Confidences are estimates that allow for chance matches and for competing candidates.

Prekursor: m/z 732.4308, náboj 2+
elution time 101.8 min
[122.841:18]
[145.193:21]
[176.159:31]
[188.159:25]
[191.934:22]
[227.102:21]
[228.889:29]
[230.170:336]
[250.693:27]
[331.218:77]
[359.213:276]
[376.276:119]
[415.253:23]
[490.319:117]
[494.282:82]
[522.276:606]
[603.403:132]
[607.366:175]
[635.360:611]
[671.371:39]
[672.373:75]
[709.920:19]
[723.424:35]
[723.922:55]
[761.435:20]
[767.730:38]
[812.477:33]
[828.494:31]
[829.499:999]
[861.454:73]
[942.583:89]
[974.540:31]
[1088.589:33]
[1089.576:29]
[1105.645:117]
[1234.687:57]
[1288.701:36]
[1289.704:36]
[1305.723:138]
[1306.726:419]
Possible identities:
- (+229.16)-EYIPELNK(+229.16) (almost certain, 99%)
PTMs: a TMT 6/10/11-plex tag on the N-terminus and a TMT 6/10/11-plex tag on K8 | Error: +2.3 ppm | Bond coverage: 6 of 7 | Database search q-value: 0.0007 | From protein: FMN-binding domain-containing protein (BWR10_11045, A0A0E3CLJ0) | Order not shown by the fragments: P4-E5
Peak annotations: 829.499 (y5) | 635.360 (b3) | 522.276 (b2) | 230.170 (intact tag) | 359.213 (b1) | 607.366 (a3) | 603.403 (y3) | 376.276 (y1) | 1105.645 (y7) | 490.319 (y2) | 942.583 (y6) | 494.282 (a2) | 331.218 (a1) | 861.454 (b5) | 723.922 (precursor-NH3²⁺) | 723.424 (precursor-H2O²⁺) | 812.477 (y5-NH3) | 1088.589 (b7) | 974.540 (b6) | 415.253 (y5²⁺) | 227.102 (internal PE)

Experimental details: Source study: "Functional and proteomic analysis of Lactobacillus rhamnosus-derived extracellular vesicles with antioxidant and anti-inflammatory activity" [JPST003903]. Sample source (organism): Lacticaseibacillus rhamnosus. Recorded for this sample: strain: BS-Pro-8 (KCTC 15876BP); material: bacterial vesicles (extracellular vesicles and cell-derived vesicles, pooled); method: TMT 6-plex, nano-LC C18, Orbitrap Exploris 480; tmt channels: extracellular vesicles and cell-derived vesicles. Digestion was done with trypsin. Method used for fragmentation: HCD.